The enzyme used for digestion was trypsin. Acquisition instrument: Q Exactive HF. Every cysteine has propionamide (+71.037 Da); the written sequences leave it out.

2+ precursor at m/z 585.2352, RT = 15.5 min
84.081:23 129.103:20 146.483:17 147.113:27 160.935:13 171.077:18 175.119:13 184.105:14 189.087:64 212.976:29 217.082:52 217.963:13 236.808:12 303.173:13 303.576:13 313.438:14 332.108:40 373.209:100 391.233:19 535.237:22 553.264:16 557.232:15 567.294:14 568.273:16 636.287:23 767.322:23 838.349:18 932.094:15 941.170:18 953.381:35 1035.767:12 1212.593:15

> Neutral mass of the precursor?
Subtract 1.00728 from the m/z and multiply the result by 2: 1168.456 Da.

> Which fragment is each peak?
189.087 is a2; 217.082 is b2; 332.108 is b3; 953.381 is y9; 147.113 is y1; 636.287 is y6; 84.081 is imm(K-NH3); 767.322 is y7; 535.237 is y5; 129.103 is y1-H2O; 838.349 is y8

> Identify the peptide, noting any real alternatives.
SEDAMTGDTDK
Chance of being right: 99%
Not ruled out: nothing close

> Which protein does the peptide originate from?
Ankyrin 3 (ANK3, A0AAA9TXH1), residues 863 to 873.